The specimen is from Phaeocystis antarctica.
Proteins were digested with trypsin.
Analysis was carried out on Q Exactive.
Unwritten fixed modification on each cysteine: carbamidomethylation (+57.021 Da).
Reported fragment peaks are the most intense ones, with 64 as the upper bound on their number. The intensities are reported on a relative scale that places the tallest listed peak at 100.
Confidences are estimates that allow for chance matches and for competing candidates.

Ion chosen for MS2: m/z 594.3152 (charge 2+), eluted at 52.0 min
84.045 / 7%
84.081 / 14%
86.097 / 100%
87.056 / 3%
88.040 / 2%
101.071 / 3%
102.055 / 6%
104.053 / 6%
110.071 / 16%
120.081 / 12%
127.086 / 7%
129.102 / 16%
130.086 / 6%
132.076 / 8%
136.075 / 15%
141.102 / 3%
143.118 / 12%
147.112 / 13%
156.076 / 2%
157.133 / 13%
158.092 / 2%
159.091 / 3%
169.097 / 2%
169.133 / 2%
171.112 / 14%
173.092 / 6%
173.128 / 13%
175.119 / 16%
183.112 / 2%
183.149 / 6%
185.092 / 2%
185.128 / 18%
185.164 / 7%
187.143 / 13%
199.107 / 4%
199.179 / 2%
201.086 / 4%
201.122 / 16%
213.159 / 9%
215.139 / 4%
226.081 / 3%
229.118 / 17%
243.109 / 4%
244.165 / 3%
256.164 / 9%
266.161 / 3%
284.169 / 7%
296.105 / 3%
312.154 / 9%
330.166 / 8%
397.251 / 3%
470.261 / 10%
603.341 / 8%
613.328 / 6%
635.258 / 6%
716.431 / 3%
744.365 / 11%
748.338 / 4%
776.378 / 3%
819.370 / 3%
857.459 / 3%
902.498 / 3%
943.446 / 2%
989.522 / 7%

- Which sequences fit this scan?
  TPSDAIELVSR 99%

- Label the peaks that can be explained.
  84.045 [Imm-E-H2O]; 86.097 [Imm-L/I]; 88.040 [Imm-D]; 102.055 [Imm-E]; 158.092 [y1-NH3]; 171.112 [a2]; 175.119 [y1]; 199.107 [b2]; 603.341 [y5]; 716.431 [y6]; 902.498 [y8]; 989.522 [y9]